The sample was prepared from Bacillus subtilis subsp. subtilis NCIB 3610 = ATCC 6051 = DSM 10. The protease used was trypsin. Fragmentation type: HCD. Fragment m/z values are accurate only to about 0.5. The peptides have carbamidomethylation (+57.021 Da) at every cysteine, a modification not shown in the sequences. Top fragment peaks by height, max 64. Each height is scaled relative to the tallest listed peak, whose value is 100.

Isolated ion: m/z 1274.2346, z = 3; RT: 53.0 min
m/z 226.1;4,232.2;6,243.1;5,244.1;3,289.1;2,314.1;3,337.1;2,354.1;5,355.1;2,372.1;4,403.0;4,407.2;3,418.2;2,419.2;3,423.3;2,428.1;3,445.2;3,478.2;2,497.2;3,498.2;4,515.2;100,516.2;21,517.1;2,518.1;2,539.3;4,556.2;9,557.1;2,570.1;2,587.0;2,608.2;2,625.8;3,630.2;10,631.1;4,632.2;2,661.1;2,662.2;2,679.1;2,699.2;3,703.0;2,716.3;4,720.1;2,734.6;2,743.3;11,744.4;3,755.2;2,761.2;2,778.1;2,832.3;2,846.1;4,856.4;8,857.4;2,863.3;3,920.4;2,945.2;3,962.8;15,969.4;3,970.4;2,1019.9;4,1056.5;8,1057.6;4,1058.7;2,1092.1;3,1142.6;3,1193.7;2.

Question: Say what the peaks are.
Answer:
- 232.2: y2
- 418.2: y3
- 515.2: y4
- 630.2: y5
- 743.3: y6
- 372.1: y6 2+
- 856.4: y7
- 969.4: y8
- 1056.5: y9
- 1193.7: y10
- 625.8: y11 2+
- 962.8: y17 2+
- 314.1: b3
- 428.1: b4
- 556.2: b5
- 716.3: b6
- 863.3: b7
- 497.2: y4-H2O
- 498.2: y4-NH3
- 699.2: b6-NH3
- 516.2: y4 iso1
- 557.1: b5 iso1
- 631.1: y5 iso1
- 744.4: y6 iso1
- 857.4: y7 iso1
- 970.4: y8 iso1
- 1057.6: y9 iso1

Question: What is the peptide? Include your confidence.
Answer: {"AIENQCFVAACNCTGSNPDNEFAGHSLIIDPWGR": 0.99}